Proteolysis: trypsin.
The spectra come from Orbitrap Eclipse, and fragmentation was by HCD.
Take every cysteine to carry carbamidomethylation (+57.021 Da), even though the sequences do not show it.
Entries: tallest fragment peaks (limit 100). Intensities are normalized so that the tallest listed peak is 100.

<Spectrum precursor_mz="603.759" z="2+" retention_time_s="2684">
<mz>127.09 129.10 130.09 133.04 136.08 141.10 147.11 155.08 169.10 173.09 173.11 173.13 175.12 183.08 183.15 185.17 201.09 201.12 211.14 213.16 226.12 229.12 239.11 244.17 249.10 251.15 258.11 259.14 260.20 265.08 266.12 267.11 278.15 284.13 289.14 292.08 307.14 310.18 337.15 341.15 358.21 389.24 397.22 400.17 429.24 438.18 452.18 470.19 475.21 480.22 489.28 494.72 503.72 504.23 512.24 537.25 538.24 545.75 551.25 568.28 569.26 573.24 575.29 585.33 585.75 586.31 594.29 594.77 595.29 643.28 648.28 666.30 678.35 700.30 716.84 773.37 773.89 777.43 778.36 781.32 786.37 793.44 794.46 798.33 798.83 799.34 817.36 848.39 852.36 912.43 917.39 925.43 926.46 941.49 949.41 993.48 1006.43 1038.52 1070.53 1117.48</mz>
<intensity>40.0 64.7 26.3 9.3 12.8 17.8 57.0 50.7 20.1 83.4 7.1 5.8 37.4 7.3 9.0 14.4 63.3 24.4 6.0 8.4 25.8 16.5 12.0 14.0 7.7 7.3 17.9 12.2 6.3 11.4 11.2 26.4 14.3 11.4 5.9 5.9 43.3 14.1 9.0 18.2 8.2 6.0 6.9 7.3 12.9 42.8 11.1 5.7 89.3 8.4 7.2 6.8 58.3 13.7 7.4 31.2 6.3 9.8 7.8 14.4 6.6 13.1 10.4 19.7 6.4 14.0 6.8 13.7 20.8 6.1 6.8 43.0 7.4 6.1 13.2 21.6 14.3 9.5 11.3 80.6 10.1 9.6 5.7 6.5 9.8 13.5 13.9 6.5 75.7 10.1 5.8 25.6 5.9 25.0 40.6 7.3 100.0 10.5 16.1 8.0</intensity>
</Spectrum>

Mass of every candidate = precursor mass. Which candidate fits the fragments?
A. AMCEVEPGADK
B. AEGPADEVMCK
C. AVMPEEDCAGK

Answer: B
Number of matched b and y ions: 1 for A, 13 for B and 1 for C.

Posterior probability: 0.99
Explained peaks: 147.11 y1 | 307.14 y2 | 438.18 y3 | 537.25 y4 | 666.30 y5 | 781.32 y6 | 852.36 y7 | 949.41 y8 | 475.21 y8²⁺ | 1006.43 y9 | 503.72 y9²⁺ | 201.09 b2 | 258.11 b3 | 129.10 y1-H2O | 130.09 y1-NH3 | 648.28 y5-H2O | 494.72 y9-H2O²⁺ | 183.08 b2-H2O | 337.15 b4-H2O | 173.09 a2 | 127.09 GP-CO internal | 141.10 PA-CO internal | 155.08 GP internal | 169.10 PA internal | 201.12 EV-CO internal | 226.12 GPA internal | 229.12 EV internal | 266.12 EGP-H2O internal | 284.13 EGP internal | 292.08 MC internal | 512.24 PADEV internal | 643.28 PADEVM internal | 133.04 Imm-C(cam)